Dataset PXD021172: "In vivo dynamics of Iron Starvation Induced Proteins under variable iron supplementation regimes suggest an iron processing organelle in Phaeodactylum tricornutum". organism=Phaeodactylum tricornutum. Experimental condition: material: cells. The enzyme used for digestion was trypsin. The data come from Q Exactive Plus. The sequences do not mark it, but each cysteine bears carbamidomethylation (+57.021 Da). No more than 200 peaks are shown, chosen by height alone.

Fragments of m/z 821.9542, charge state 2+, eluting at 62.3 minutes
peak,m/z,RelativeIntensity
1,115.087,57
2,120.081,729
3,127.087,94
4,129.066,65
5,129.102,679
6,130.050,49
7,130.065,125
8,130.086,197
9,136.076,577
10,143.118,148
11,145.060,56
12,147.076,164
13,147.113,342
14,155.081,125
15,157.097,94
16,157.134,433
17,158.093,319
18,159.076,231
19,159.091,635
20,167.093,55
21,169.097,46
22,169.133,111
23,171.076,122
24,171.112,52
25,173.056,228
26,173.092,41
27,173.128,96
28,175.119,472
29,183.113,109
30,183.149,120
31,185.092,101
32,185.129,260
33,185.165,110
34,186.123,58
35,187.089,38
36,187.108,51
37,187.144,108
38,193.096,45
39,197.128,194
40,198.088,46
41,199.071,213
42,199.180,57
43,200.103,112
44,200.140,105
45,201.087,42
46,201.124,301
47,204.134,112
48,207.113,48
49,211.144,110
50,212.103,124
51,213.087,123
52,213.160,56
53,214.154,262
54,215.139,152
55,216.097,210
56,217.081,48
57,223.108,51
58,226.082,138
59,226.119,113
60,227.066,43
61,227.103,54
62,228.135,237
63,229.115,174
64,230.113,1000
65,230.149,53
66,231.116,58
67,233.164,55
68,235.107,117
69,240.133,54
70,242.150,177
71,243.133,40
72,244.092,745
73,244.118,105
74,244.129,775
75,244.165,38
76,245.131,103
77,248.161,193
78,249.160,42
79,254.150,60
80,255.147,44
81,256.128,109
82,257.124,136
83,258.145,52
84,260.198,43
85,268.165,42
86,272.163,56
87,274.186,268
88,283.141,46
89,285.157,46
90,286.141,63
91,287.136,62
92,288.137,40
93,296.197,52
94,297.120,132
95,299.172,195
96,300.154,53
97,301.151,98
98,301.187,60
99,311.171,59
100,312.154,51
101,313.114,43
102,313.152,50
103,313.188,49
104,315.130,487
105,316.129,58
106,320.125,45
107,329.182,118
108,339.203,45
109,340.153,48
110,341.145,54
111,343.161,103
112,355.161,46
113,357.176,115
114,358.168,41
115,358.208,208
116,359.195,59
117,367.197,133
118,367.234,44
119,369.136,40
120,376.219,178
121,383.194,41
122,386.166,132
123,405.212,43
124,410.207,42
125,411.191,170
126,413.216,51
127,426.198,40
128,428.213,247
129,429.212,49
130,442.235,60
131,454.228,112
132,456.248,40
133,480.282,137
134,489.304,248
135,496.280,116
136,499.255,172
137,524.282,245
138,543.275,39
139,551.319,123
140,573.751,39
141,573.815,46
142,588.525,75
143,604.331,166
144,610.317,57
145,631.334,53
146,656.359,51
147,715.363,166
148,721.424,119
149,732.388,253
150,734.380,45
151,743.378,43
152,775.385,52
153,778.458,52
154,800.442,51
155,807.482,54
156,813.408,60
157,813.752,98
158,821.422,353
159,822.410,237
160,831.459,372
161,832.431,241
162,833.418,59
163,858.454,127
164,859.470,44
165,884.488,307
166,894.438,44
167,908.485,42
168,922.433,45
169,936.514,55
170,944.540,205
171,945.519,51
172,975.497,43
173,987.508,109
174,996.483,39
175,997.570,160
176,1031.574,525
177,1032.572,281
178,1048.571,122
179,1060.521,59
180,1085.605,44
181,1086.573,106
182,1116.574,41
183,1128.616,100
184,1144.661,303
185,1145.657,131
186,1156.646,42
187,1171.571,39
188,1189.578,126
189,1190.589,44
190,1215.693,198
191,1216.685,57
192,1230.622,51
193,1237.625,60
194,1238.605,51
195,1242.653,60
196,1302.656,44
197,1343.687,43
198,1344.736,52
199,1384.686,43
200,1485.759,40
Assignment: AINEALSLVQDIQTK, probability 99%
Explained intensity: 28% | Source protein: Uncharacterized protein (PTTT1_LOCUS44620, A0A8J9X8T6) | Residues: 380-394 | Species: Phaeodactylum tricornutum | Precursor neutral mass: 1641.894 Da | Order not fixed by the main ion series: A1-I2
Peak identities: y1-H2O (129.102), y9 (1031.574), int. NEA (315.130), a2 (157.134), y7 (831.459), y1 (147.113), y10 (1144.661), y9 13C (1032.572), b2 (185.129), y6 (732.388), y4 (489.304), b4 (428.213), y3-H2O (358.208), y8 (944.540), y11 (1215.693), y1-NH3 (130.086), b3 (299.172), y2 (248.161), y3 (376.219), b5 (499.255), b4-NH3 (411.191), y5 (604.331), y6-NH3 (715.363), int. NEA-H2O (297.120), y10 13C (1145.657), int. INE (357.176), int. VQD (343.161), int. ALS-H2O (254.150), y3-NH3 (359.195), y11 13C (1216.685), int. ALS (272.163), y2-H2O (230.149), y12 (1344.736), b4 13C (429.212), b4-H2O (410.207), int. LVQD (456.248)
Apparently also in the isolation window: TGAATNMIYGIALGYK/2 at m/z 822.43, with b2 (159.076), b3 (230.113), b4 (301.151), y3 (367.197), y4 (480.282), y5 (551.319), y7 (721.424), y8 (884.488), y9 (997.570), y10 (1128.616), y11 (1242.653)